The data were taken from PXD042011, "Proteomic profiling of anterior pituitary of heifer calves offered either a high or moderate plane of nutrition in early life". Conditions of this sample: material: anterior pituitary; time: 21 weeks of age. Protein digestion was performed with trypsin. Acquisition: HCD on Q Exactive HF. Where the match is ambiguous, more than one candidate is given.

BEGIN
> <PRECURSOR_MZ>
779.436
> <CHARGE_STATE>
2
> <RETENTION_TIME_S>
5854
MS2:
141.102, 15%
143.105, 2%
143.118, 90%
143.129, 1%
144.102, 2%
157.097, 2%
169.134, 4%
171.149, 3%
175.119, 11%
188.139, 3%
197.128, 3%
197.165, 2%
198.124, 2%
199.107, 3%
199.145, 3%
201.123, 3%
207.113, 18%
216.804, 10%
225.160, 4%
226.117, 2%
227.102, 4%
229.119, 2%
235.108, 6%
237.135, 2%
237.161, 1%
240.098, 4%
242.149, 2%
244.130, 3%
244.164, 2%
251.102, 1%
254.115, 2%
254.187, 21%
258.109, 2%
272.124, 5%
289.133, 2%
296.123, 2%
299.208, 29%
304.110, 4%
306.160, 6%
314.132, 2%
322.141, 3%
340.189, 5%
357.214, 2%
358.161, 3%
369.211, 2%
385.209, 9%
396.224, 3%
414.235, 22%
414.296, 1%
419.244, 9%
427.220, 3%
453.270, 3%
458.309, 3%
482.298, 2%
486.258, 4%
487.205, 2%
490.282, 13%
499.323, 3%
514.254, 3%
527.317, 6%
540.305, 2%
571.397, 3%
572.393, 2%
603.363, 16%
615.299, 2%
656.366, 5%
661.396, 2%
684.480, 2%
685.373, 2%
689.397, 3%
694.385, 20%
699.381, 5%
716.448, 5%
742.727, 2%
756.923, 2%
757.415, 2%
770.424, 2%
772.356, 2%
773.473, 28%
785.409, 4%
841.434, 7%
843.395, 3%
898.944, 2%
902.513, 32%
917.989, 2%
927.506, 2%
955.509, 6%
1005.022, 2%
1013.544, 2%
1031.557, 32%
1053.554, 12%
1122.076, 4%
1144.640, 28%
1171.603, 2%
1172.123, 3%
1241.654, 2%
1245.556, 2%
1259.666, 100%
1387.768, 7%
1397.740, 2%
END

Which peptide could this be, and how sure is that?
(cam)-LKDLEEGILALMR
Estimated confidence: strong

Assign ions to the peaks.
a1 143.118
y1 175.119
int(DL-CO) 201.123
int(DL) 229.119
int(KD) 244.130
y2-NH3 289.133
b2 299.208
y2 306.160
int(KDL) 357.214
int(DLE) 358.161
b3-H2O 396.224
b3 414.235
y3 419.244
int(KDLE) 486.258
int(DLEE) 487.205
y4 490.282
a4 499.323
b4 527.317
y5 603.363
b5 656.366
y12-H2O 2+ 685.373
y12 2+ 694.385
y6 716.448
a6 757.415
y7 773.473
b6 785.409
y8 902.513
b8 955.509
y9-H2O 1013.544
y9 1031.557
y10 1144.640
y11-H2O 1241.654
y11 1259.666
y12 1387.768

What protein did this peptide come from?
Somatotropin (GH1, P01246), residues 139 to 151; the same sequence is also encoded elsewhere (other genes: 7).

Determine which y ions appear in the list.
y1, y2, y3, y4, y5, y6, y7, y8, y9, y10, y11 and y12.

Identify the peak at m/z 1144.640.
The peak at m/z 1144.640 belongs to y10, i.e. the last 10 residues (LEEGILALMR), charge 1+.